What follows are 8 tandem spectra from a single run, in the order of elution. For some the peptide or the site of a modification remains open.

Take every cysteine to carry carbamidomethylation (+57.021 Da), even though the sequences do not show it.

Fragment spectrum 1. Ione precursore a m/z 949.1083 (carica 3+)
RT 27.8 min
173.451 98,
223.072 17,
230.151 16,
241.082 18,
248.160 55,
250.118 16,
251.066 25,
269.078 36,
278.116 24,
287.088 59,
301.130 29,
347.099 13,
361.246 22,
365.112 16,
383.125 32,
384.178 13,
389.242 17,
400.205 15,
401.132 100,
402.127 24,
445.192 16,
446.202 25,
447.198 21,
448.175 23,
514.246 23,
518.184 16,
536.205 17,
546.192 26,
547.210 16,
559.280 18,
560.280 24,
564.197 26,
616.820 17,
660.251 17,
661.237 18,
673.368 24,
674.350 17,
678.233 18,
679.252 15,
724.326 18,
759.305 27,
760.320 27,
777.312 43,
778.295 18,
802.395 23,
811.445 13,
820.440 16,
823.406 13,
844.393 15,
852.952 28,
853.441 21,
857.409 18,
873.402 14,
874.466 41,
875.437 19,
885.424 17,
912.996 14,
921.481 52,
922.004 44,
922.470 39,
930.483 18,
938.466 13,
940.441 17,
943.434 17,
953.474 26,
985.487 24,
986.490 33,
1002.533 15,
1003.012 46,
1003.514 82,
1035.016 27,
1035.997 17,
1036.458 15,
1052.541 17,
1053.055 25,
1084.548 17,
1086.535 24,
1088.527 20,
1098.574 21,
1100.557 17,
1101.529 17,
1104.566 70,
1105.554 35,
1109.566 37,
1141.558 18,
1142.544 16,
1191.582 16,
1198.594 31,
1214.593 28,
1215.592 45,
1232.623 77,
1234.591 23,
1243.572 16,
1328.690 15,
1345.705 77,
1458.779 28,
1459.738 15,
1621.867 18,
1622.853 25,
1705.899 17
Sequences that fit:
1) [Acetyl]-EDNYNVYHM[Oxidation]YIIQTENRNELTK (prob. 85%)
Formula: C123H185N33O43S | Mass error: +0.2 ppm | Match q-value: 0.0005 | From protein: DegT/DnrJ/EryC1/StrS aminotransferase family protein (degT, D5RFH1)
What each peak is:
y2 248.160
y3 361.246
y7 874.466
y8 1003.514
y9 1104.566
y10 1232.623
y10^2 616.820
y11 1345.705
y11^2 673.368
y12 1458.779
y13 1621.867
y13^2 811.445
y15^2 953.474
y16^2 1035.016
y17^2 1084.548
y18^2 1141.558
b2 287.088
b3 401.132
b4 564.197
b5 678.233
b6 777.312
y2-18 230.151
y8-18 985.487
y8-17 986.490
y9-18 1086.535
y10-18 1214.593
y10-17 1215.592
y11-17 1328.690
y15-64^2 921.481
y16-64^2 1003.012
y17-64^2 1052.541
y18-64^2 1109.566
b2-18 269.078
b3-18 383.125
b4-18 546.192
b6-18 759.305
parent-17^3 943.434
internal-NY-28 250.118
internal-NY 278.116
internal-YH 301.130
internal-NVYH 514.246

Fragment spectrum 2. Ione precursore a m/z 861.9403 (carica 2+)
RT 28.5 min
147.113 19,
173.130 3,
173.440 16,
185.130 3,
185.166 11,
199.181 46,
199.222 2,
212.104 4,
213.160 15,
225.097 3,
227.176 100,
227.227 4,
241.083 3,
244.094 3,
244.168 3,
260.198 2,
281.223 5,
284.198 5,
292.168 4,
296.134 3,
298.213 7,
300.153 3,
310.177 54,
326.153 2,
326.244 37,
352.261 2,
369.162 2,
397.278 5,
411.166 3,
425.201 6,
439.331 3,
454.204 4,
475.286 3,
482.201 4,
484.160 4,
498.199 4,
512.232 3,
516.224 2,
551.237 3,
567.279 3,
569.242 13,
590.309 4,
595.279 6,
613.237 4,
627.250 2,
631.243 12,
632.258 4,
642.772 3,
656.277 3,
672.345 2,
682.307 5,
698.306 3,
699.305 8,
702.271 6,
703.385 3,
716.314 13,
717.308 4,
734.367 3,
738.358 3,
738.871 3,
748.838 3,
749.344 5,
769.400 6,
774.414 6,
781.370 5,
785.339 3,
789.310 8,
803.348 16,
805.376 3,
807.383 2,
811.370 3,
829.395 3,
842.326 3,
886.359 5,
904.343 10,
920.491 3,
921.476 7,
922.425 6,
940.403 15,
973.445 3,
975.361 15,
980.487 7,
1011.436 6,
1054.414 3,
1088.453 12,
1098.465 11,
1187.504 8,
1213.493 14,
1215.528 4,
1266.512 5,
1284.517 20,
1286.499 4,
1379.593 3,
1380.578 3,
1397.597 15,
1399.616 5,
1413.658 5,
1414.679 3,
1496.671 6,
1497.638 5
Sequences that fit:
1) ILVLADSAHSFGSS[Formyl]YK (prob. 85%)
Formula: C78H119N19O25 | Mass error: +2.1 ppm | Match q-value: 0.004 | From protein: DegT/DnrJ/EryC1/StrS aminotransferase family protein (HMPREF3221_01919, A0A133NN29)
What each peak is:
y1 147.113
y2 310.177
y3 425.201
y4 512.232
y5 569.242
y6 716.314
y7 803.348
y8 940.403
y9 1011.436
y10 1098.465
y11 1213.493
y12 1284.517
y12^2 642.772
y13 1397.597
y14 1496.671
y14^2 748.838
y15^2 805.376
b2 227.176
b3 326.244
b4 439.331
y5-18 551.237
y6-18 698.306
y6-17 699.305
y7-18 785.339
y12-18 1266.512
y13-18 1379.593
y13-17 1380.578
a2 199.181
internal-LV 213.160
internal-HS 225.097
internal-SAH 296.134
internal-LAD 300.153
internal-LVLA 397.278
y14^2 isotope 749.344

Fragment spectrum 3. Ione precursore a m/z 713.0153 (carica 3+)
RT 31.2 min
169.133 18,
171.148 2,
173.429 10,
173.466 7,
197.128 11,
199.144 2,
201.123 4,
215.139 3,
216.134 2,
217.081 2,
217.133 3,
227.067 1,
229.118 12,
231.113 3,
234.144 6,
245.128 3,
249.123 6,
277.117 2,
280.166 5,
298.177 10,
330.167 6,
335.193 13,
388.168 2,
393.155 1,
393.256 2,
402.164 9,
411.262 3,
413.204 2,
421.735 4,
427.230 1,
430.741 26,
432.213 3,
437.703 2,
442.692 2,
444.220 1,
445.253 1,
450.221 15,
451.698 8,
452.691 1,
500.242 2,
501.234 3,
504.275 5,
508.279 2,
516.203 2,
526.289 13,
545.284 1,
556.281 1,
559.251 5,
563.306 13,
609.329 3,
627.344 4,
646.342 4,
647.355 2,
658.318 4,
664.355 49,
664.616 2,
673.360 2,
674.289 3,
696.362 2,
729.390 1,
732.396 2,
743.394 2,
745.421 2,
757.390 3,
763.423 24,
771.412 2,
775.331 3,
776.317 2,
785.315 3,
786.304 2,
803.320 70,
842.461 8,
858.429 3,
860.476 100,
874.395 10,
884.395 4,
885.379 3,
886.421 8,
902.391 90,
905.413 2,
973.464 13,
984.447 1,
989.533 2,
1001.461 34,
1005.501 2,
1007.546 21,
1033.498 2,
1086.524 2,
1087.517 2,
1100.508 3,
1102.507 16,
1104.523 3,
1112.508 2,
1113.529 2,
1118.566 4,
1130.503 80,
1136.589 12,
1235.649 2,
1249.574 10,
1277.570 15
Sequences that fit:
1) [Acetyl]-SDDRTGEVVEFPVTLDTSK (prob. 85%)
Formula: C91H145N23O36 | Mass error: +0.8 ppm | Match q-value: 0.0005 | From protein: Electron transfer flavoprotein FAD-binding domain protein (etfA, D5RDU7)
What each peak is:
y2 234.144
y3 335.193
y4 450.221
y5 563.306
y6 664.355
y7 763.423
y8 860.476
y8^2 430.741
y9 1007.546
y9^2 504.275
y10 1136.589
y11 1235.649
b4 516.203
b7 803.320
b7^2 402.164
b8 902.391
b8^2 451.698
b9 1001.461
b9^2 501.234
b10 1130.503
b11 1277.570
y2-18 216.134
y4-18 432.213
y6-18 646.342
y8-18 842.461
y8-18^2 421.735
y9-18 989.533
y11-18^2 609.329
b2-18 227.067
b7-18 785.315
b7-18^2 393.155
b8-18^2 442.692
a2 217.081
a8 874.395
a9 973.464
a10 1102.507
a11 1249.574
internal-PV-28 169.133
internal-VV-28 171.148
internal-PV 197.128
internal-VV 199.144
internal-VT 201.123
internal-TL 215.139
internal-FP-28 217.133
internal-EV 229.118
internal-FP 245.128
internal-PVT-18 280.166
internal-PVT 298.177
internal-TLD 330.167
internal-PVTL 411.262
internal-RTGE 444.220
internal-PVTLD 526.289

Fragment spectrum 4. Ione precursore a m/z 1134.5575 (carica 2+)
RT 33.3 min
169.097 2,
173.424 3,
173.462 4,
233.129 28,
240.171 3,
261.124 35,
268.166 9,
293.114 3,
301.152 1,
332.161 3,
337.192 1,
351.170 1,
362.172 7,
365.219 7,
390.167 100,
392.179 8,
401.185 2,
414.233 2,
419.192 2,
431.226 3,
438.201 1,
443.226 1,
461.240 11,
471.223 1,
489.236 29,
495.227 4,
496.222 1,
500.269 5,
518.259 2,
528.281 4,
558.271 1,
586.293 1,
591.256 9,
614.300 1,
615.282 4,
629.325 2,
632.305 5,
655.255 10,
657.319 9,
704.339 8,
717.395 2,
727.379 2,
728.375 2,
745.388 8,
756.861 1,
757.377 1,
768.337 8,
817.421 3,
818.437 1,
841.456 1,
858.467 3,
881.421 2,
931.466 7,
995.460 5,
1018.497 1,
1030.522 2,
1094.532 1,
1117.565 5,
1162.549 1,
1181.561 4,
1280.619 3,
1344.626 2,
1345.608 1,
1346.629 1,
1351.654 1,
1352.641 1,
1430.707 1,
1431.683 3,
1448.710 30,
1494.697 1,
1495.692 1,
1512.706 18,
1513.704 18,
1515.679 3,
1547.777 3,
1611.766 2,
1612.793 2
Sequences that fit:
1) [Delta:H(2)C(2)]-AGIPYEVPAYSVNIICGSGM[Oxidation]K (prob. 85%)
Mass error: +1.7 ppm | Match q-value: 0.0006 | From protein: Acetyl-CoA C-acetyltransferase (atoB, D5RE94)
What each peak is:
y3 351.170
y4 438.201
y5 495.227
y6 655.255
y7 768.337
y8 881.421
y9 995.460
y10 1094.532
y11 1181.561
y12 1344.626
y14 1512.706
y14^2 756.861
y15 1611.766
b3 268.166
b4 365.219
b5 528.281
b6 657.319
y5-64 431.226
y6-64 591.256
y7-64 704.339
y8-64 817.421
y9-64 931.466
y11-64 1117.565
y14-64 1448.710
y14-18 1494.697
y14-17 1495.692
y15-64 1547.777
a3 240.171
a6 629.325
y14 isotope 1513.704

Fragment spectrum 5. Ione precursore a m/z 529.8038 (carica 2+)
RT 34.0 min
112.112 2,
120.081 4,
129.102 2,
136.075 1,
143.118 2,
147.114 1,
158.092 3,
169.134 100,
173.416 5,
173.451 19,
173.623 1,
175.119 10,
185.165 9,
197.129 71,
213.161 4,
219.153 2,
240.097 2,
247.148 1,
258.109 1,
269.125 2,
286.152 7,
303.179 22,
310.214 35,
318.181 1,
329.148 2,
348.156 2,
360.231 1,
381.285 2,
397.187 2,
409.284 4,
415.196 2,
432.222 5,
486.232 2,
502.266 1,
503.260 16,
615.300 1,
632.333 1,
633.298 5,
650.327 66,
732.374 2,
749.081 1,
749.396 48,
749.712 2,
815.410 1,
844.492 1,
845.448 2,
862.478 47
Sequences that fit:
1) [Delta:H(2)C(2)]-GILVFAEQR (prob. 90%)
Mass error: +1.0 ppm | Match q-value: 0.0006 | From protein: Electron transfer flavoprotein FAD-binding domain protein (etfA, D5RDU7)
What each peak is:
y1 175.119
y2 303.179
y3 432.222
y4 503.260
y5 650.327
y6 749.396
y7 862.478
b2 197.129
b3 310.214
b4 409.284
y1-17 158.092
y2-17 286.152
y3-17 415.196
y4-17 486.232
y5-17 633.298
y6-17 732.374
y7-17 845.448
a2 169.134
a4 381.285
internal-LV-28 185.165
internal-LV 213.161
internal-EQ-18 240.097
internal-EQ 258.109
internal-VFA 318.181
internal-AEQ 329.148
internal-FAE 348.156
internal-LVF 360.231
imm. F 120.081

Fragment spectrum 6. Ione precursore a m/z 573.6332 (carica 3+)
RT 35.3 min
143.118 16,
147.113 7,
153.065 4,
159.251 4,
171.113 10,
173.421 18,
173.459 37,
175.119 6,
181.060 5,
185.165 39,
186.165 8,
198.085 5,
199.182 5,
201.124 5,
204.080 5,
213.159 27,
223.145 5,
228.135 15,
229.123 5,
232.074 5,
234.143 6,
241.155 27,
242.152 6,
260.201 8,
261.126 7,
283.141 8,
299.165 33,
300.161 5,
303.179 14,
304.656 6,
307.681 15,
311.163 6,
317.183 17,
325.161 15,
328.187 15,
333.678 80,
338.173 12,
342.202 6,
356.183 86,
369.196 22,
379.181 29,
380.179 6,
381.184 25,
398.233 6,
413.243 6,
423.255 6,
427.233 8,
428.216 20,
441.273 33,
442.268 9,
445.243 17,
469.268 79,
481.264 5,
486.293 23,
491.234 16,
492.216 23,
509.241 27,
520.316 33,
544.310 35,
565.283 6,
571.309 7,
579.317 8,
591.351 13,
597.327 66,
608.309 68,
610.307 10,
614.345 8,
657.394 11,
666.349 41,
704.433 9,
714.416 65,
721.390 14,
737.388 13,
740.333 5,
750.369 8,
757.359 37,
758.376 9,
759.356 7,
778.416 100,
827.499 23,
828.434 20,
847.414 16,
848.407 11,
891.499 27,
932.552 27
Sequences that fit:
1) [Delta:H(2)C(2)]-ITDLQCALGIVQM[Oxidation]SK (prob. 90%)
Mass error: +2.0 ppm | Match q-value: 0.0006 | From protein: UDP-4-keto-6-deoxy-N-acetylglucosamine 4-aminotransferase (pseC, D5RFF7)
What each peak is:
y1 147.113
y2 234.143
y3 381.184
y4 509.241
y5 608.309
y5^2 304.656
y6 721.390
y7 778.416
y8 891.499
b2 241.155
b3 356.183
b4 469.268
b5 597.327
b6 757.359
y3-64 317.183
y4-64 445.243
y4-18 491.234
y4-17 492.216
y5-64 544.310
y6-64 657.394
y7-64 714.416
y8-64 827.499
b2-18 223.145
b3-18 338.173
b5-18 579.317
b6-17 740.333
a2 213.159
a3 328.187
a4 441.273
internal-LG-28 143.118
internal-LG 171.113
internal-CA-28 204.080
internal-VQ 228.135
internal-CA 232.074
internal-LQ 242.152

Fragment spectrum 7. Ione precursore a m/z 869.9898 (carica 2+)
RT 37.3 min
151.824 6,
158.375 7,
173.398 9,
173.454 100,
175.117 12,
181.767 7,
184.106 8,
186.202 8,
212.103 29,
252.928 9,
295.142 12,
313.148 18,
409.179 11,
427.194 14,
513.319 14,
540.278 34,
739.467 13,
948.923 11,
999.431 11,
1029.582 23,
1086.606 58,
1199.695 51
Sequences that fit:
1) [Delta:H(2)C(2)]-NATNIIGPLTLETLSR (prob. 40%)
What each peak is:
y1 175.117
y9 1029.582
y10 1086.606
y11 1199.695
b2 212.103
b3 313.148
b4 427.194
b5 540.278
b3-18 295.142
b4-18 409.179
a2 184.106

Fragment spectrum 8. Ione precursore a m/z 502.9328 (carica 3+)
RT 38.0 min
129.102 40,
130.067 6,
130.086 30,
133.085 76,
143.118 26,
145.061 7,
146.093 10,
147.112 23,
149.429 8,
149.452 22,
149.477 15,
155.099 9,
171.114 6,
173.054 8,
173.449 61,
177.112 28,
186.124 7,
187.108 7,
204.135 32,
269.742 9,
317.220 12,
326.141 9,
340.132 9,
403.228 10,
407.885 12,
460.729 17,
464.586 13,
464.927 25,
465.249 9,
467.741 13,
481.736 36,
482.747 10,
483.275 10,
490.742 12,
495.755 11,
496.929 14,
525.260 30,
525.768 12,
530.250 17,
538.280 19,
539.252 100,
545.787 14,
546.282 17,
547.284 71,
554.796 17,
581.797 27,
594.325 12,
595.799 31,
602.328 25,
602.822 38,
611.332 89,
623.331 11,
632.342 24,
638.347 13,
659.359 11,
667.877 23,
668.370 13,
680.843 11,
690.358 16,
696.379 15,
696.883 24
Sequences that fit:
1) DGILQNVGLELLGK with a calcium ion in place of two protons (+37.947 Da); the site is not settled (prob. 90%)
From protein: Electron transfer flavoprotein FAD-binding domain protein (etfA, D5RDU7)
What each peak is:
y1 147.112
y2 204.135
y3 317.220
y10^2 554.796
y11^2 611.332
y12^2 667.877
y13^2 696.379
b2 173.054
y1-18 129.102
y1-17 130.086
y2-18 186.124
y2-17 187.108
y10-18^2 545.787
y10-17^2 546.282
y11-18^2 602.328
y11-17^2 602.822
y12-17^2 659.359
a2 145.061
parent-18^3 496.929
y13^2 isotope 696.883

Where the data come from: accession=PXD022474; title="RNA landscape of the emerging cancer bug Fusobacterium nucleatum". Taxonomy: Fusobacterium nucleatum subsp. nucleatum ATCC 23726. The sample: strain: ATCC 23726. For digestion, trypsin was used. For these measurements the instrument was Orbitrap Fusion and fragmentation was done by HCD.